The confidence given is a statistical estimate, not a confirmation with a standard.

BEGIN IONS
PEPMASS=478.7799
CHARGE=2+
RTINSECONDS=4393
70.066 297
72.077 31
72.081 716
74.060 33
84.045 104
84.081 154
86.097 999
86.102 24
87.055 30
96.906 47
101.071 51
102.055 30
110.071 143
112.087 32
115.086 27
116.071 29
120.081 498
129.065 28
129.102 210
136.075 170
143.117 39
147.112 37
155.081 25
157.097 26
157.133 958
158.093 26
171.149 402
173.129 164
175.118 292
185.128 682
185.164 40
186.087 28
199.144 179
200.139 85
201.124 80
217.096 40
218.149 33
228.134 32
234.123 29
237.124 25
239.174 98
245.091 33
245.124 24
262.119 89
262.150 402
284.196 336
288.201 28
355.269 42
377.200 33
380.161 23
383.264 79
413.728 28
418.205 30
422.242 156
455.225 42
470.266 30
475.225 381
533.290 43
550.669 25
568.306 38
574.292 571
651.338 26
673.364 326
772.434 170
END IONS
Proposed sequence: AIVVVGNER (confident, 99%)
Modifications: none
Elemental formula: C41H73N13O13
Explained intensity: 67%
Bond coverage: 6 of 8
Neutral mass: 955.545 Da
Order not shown by the fragments: A1-I2, N7-E8
Identified fragments: 72.081 -> imm V, 84.045 -> imm E-H2O, 86.097 -> imm L/I, 87.055 -> imm N, 102.055 -> imm E, 112.087 -> imm R-NH3, 129.102 -> internal VG-CO, 157.097 -> internal VG, 157.133 -> a2, 158.093 -> y1-NH3, 171.149 -> internal VV-CO, 175.118 -> y1, 185.128 -> b2, 199.144 -> internal VV, 284.196 -> b3, 355.269 -> a4, 383.264 -> b4, 418.205 -> y3, 470.266 -> p-NH3++, 475.225 -> y4, 574.292 -> y5, 673.364 -> y6, 772.434 -> y7

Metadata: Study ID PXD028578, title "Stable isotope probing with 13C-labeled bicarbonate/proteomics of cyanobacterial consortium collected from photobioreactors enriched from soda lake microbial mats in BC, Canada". Conditions of this sample: organism: cyanobacterial consortium (Candidatus Phormidium alkaliphilum with heterotrophic bacteria); material: cell pellet; treatment: 13C-bicarbonate (2% 13C); setting: stirred photobioreactor, 16:8 h light:dark. Digestion of the proteins employed trypsin. Instrument used: Q Exactive. Fragmentation used: HCD.